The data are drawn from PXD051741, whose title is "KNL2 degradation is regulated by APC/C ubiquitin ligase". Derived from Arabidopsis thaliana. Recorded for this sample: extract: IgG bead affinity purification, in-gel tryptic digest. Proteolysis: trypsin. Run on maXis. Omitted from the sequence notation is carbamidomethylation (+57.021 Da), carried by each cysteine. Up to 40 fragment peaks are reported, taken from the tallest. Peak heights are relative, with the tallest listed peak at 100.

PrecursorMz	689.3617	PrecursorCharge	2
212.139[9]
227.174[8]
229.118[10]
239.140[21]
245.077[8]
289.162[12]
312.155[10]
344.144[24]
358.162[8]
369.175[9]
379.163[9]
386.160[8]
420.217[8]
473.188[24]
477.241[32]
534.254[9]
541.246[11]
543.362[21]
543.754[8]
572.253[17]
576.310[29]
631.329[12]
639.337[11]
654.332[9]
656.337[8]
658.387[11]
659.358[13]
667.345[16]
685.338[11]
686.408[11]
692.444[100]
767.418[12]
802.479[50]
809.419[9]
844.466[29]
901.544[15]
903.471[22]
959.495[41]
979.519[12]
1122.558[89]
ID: (+26.02)-TKYDWDLLAAR - 0.75 / another sequence or form - 0.25
Neutral mass: 1376.709 Da
Assigned peaks:
y5	543.362
y6	658.387
y7	844.466
y8	959.495
y9	1122.558
b4	534.254
b2-NH3	239.140